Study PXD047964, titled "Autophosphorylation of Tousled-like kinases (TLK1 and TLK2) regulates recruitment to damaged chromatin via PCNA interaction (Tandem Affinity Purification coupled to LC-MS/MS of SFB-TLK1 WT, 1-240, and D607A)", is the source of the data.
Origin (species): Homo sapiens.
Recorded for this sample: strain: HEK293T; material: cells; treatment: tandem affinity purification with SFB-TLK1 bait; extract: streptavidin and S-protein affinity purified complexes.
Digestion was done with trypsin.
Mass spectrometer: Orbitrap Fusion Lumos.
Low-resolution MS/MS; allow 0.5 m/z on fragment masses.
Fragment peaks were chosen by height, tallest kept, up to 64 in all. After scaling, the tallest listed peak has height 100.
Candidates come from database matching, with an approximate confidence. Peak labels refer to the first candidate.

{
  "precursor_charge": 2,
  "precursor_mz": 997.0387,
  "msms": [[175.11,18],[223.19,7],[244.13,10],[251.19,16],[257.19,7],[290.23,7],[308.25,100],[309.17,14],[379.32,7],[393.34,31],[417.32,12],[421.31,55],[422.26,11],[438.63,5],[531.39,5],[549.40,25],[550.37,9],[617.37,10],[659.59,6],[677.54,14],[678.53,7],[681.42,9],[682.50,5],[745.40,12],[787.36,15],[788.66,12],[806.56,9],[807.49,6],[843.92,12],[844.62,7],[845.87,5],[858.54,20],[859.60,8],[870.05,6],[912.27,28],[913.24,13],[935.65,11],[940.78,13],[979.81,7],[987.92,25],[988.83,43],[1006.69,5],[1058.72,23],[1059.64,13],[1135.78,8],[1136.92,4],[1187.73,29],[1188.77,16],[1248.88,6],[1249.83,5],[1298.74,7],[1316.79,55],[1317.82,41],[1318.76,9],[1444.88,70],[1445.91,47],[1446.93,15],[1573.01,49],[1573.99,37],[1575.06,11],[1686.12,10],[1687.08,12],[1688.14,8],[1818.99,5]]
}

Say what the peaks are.
175.11: y1; 290.23: b3-H2O; 308.25: b3; 393.34: a4; 417.32: y3; 421.31: b4; 422.26: b4 13C; 531.39: b5-H2O; 549.40: b5; 550.37: b5 13C; 617.37: y5; 659.59: b6-H2O; 677.54: b6; 678.53: b6 13C; 745.40: y6; 787.36: y13(2+); 788.66: b7-H2O; 806.56: b7; 807.49: b7 13C; 843.92: y14(2+); 858.54: y7; 859.60: y7 13C; 912.27: y15(2+); 935.65: b8; 940.78: y16(2+); 987.92: precursor-H2O(2+); 1006.69: b9; 1058.72: y9; 1059.64: y9 13C; 1135.78: b10; 1136.92: b10 13C; 1187.73: y10; 1188.77: y10 13C; 1248.88: b11; 1249.83: b11 13C; 1298.74: y11-H2O; 1316.79: y11; 1317.82: y11 13C; 1444.88: y12; 1445.91: y12 13C; 1573.01: y13; 1573.99: y13 13C; 1686.12: y14; 1687.08: y14 13C; 1818.99: b16

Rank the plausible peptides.
LGHLKKEEAEIQAELER, probability 99%

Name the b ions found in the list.
b3, b4, b5, b6, b7, b8, b9, b10, b11 and b16.

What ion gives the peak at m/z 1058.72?
m/z 1058.72 is assigned as y9, that is, the last 9 residues (AEIQAELER), charge 1+.

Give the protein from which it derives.
Serine/threonine-protein kinase tousled-like 1 (TLK1, Q9UKI8), residues 407 to 423; it is shared, with other genes numbering 1.